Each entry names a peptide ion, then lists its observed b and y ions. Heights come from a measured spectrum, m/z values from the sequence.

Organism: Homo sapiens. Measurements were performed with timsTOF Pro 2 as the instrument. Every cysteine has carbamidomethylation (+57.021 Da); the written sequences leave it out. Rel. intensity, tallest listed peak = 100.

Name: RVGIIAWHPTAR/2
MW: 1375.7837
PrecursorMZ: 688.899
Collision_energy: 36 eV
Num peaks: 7
444.257 100 y4
539.366 51 b5
581.315 30 y5
610.404 39 b6
933.542 51 b8
951.516 57 y8
1131.642 28 b10

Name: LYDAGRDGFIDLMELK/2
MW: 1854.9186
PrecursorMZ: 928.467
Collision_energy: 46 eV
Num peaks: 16
260.197 74 y2
389.239 100 y3
392.182 49 b3
520.280 79 y4
633.364 43 y5
748.391 98 y6
791.368 61 b7
848.390 19 b8
861.475 44 y7
995.458 27 b9
1065.565 52 y9
1223.569 34 b11
1336.653 38 b12
1464.752 26 y13
1467.694 34 b13
1596.736 20 b14

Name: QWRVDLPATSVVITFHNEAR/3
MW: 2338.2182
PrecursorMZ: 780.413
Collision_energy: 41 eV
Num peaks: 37
246.156 60 y2
313.654 47 y5(2+)
375.199 48 y3
399.716 34 b6(2+)
437.712 45 y7(2+)
448.243 46 b7(2+)
471.246 25 b3
483.761 100 b8(2+)
489.242 66 y4
494.254 65 y8(2+)
534.285 20 b9(2+)
543.788 27 y9(2+)
577.801 48 b10(2+)
593.322 44 y10(2+)
626.300 62 y5
627.336 44 b11(2+)
676.870 55 b12(2+)
685.342 66 b5
687.362 17 y12(2+)
722.881 42 y13(2+)
733.412 14 b13(2+)
771.407 15 y14(2+)
773.369 36 y6
798.426 77 b6
874.417 77 y7
895.478 5 b7
966.516 41 b8
987.501 99 y8
1047.542 44 b18(2+)
1067.563 28 b9
1086.569 79 y9
1154.595 41 b10
1185.637 42 y10
1253.664 59 b11
1272.670 39 y11
1352.732 6 b12
1444.754 27 y13

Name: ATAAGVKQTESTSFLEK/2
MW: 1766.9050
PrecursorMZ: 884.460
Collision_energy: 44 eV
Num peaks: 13
276.155 50 y2
372.188 72 b5
389.239 100 y3
623.340 70 y5
724.388 43 y6
727.410 38 b8
811.420 9 y7
940.462 33 y8
1041.510 47 y9
1169.568 95 y10
1232.612 52 b13
1297.663 27 y11
1621.807 34 b16

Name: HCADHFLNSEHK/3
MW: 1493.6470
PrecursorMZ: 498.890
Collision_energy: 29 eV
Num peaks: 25
284.172 34 y2
298.097 42 b2
311.114 67 b5(2+)
369.134 21 b3
384.648 100 b6(2+)
413.214 47 y3
441.190 38 b7(2+)
484.161 99 b4
498.211 37 b8(2+)
500.246 41 y4
506.254 54 y8(2+)
541.727 35 b9(2+)
563.767 28 y9(2+)
599.286 84 y10(2+)
606.249 10 b10(2+)
614.289 53 y5
621.220 28 b5
674.778 30 b11(2+)
679.301 75 y11(2+)
727.373 77 y6
768.288 30 b6
874.442 36 y7
995.415 21 b8
1126.528 5 y9
1211.490 29 b10